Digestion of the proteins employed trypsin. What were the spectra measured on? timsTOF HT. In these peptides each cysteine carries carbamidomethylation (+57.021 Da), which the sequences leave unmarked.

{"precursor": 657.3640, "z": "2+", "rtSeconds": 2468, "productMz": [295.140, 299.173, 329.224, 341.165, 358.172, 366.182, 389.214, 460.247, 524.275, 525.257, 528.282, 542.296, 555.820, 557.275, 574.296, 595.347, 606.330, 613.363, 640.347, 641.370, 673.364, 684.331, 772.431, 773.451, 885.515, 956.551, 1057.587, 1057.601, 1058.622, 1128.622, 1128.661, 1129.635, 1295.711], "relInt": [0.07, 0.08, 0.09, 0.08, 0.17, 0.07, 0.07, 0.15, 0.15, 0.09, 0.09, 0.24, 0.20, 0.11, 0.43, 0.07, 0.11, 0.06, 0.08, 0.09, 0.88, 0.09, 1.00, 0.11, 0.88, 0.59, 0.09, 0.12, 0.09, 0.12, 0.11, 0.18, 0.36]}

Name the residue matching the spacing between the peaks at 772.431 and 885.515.
For a gap of 113.084, the match is leucine or isoleucine (L/I), with residue mass 113.084.

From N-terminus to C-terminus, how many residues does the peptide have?
Its length is 13 residues.

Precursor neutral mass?
1312.713 Da, obtained as 2 × (m/z − 1.00728).

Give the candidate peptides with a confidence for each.
GQATALVVNAQNK
Certainty: very high

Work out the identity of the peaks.
389.214: y3 | 460.247: y4 | 574.296: y5 | 673.364: y6 | 772.431: y7 | 885.515: y8 | 956.551: y9 | 1057.601: y10 | 358.172: b4 | 542.296: b6 | 555.820: y11-H2O 2+